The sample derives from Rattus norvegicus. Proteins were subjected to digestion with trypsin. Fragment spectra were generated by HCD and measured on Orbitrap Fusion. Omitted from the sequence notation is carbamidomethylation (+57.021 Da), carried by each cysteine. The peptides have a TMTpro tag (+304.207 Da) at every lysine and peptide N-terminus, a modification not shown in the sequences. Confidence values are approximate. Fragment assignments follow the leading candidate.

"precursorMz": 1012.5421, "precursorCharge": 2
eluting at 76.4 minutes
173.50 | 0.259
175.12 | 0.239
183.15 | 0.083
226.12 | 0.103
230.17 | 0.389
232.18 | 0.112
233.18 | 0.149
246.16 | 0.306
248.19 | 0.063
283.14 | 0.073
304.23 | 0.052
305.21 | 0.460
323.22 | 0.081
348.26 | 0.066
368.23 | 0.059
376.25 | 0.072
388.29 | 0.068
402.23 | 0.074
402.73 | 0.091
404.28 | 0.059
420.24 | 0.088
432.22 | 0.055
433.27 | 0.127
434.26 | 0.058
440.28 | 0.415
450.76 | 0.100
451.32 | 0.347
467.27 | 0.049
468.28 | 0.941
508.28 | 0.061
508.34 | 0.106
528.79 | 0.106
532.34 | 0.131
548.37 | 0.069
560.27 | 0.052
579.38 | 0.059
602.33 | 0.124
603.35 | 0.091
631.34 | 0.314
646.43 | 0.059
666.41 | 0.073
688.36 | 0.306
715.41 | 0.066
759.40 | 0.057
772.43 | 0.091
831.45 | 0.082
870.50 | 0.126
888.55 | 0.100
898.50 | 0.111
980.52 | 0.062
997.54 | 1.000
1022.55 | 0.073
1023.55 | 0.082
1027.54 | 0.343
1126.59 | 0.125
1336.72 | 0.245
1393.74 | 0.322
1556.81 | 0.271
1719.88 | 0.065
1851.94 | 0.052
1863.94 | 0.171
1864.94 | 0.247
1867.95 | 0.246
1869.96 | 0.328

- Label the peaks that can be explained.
  y1 = 175.12 | y2 = 246.16 | y4 = 432.22 | y6 = 602.33 | y7 = 715.41 | y8 = 772.43 | y10 = 997.54 | y11 = 1126.59 | y13 = 1336.72 | y14 = 1393.74 | y15 = 1556.81 | b1 = 468.28 | b2 = 631.34 | b3 = 688.36 | b5 = 898.50 | b6 = 1027.54 | y10-NH3 = 980.52 | a1 = 440.28 | a2 = 603.35 | a5 = 870.50 | int PQ = 226.12 | int PQG = 283.14 | whole tag = 305.21

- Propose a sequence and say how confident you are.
  YYGPIEPQGLGLGEAR
Match confidence: 99%
Other contenders: none